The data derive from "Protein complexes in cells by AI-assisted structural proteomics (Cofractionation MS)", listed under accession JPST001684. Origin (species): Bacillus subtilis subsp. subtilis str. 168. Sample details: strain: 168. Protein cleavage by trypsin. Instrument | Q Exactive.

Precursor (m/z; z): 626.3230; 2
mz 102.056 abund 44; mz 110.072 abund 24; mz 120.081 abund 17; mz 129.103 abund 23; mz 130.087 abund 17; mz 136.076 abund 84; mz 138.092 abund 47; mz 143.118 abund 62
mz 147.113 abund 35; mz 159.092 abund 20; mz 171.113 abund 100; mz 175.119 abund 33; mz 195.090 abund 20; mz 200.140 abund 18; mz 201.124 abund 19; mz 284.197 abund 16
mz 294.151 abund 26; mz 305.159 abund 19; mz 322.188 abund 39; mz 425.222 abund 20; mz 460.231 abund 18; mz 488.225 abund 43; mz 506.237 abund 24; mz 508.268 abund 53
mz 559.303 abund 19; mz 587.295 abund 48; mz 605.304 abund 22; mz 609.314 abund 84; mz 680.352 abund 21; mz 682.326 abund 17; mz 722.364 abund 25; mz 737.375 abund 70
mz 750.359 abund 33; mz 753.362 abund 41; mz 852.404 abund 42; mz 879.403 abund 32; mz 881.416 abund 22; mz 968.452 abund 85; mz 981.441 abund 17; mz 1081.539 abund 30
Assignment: VALSQAEQFMK
P(correct): 0.99
Chemical formula: C55H90N14O17S | Calculated monoisotopic mass: 1250.6329 Da | Backbone bonds with an ion: 7 of 10 | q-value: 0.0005 | Observed mass: 1250.631 Da | Order taken from the database: V1-A2, E7-Q8, F9-M10
Ions assigned:
mz 102.056 abund 44 = E immonium; mz 110.072 abund 24 = n/a; mz 120.081 abund 17 = F immonium; mz 129.103 abund 23 = y1-H2O; mz 130.087 abund 17 = y1-NH3; mz 136.076 abund 84 = n/a; mz 138.092 abund 47 = n/a; mz 143.118 abund 62 = a2
mz 147.113 abund 35 = y1; mz 159.092 abund 20 = n/a; mz 171.113 abund 100 = b2; mz 175.119 abund 33 = n/a; mz 195.090 abund 20 = n/a; mz 200.140 abund 18 = n/a; mz 201.124 abund 19 = n/a; mz 284.197 abund 16 = b3
mz 294.151 abund 26 = n/a; mz 305.159 abund 19 = n/a; mz 322.188 abund 39 = n/a; mz 425.222 abund 20 = y3; mz 460.231 abund 18 = n/a; mz 488.225 abund 43 = n/a; mz 506.237 abund 24 = n/a; mz 508.268 abund 53 = n/a
mz 559.303 abund 19 = n/a; mz 587.295 abund 48 = n/a; mz 605.304 abund 22 = n/a; mz 609.314 abund 84 = n/a; mz 680.352 abund 21 = n/a; mz 682.326 abund 17 = y5; mz 722.364 abund 25 = n/a; mz 737.375 abund 70 = n/a
mz 750.359 abund 33 = n/a; mz 753.362 abund 41 = y6; mz 852.404 abund 42 = n/a; mz 879.403 abund 32 = n/a; mz 881.416 abund 22 = y7; mz 968.452 abund 85 = y8; mz 981.441 abund 17 = n/a; mz 1081.539 abund 30 = y9